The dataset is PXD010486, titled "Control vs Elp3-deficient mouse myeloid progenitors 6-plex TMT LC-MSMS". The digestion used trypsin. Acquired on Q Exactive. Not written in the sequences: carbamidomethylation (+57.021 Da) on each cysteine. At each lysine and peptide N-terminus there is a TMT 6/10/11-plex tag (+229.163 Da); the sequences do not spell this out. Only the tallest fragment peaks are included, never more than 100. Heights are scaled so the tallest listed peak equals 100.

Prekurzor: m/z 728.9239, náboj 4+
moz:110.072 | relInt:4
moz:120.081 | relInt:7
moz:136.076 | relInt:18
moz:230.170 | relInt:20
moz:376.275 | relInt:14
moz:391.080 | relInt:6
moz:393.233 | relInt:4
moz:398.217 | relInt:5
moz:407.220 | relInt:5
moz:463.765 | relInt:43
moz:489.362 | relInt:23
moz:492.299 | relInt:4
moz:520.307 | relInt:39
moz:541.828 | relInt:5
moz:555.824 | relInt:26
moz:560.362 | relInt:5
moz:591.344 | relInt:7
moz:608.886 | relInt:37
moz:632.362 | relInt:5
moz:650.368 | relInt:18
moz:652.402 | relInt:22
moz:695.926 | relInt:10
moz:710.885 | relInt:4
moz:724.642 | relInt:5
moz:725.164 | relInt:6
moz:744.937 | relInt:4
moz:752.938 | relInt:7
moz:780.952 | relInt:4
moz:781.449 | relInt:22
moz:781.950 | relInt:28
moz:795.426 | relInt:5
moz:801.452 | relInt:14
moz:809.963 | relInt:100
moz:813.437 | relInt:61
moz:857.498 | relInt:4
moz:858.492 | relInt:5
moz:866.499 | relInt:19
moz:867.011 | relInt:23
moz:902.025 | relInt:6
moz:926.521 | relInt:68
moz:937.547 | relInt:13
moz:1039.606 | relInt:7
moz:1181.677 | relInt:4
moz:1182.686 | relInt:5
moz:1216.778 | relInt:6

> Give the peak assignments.
136.076: Y immonium, 230.170: intact tag, 376.275: y1, 393.233: b1, 489.362: y2, 492.299: b2, 560.362: y6++, 608.886: y7++, 632.362: b4-H2O, 650.368: b4, 652.402: y8++, 695.926: y9++, 752.938: y10++, 781.449: y11++, 781.950: y11++ isotope, 795.426: b5-H2O, 801.452: y12-NH3++, 809.963: y12++, 813.437: b5, 857.498: y13-H2O++, 866.499: y13++, 902.025: y14++, 926.521: b6, 937.547: y15++, 1039.606: b7, 1181.677: b9, 1182.686: b9 isotope, 1216.778: y7

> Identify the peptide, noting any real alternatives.
YVASYLLAALGGNSSPSAKDIK
Confidence in the match: 0.99

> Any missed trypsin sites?
The number of missed sites is 1: after K19.

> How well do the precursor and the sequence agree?
The calculated m/z equals 728.9230; accordingly, the error equals +1.3 ppm.

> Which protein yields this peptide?
Large ribosomal subunit protein P2 (Rplp2, P99027), residues 3 to 24 (shared; other genes: 1).

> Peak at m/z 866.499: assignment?
m/z 866.499 = y13++; the last 13 residues (LGGNSSPSAKDIK), charge 2+.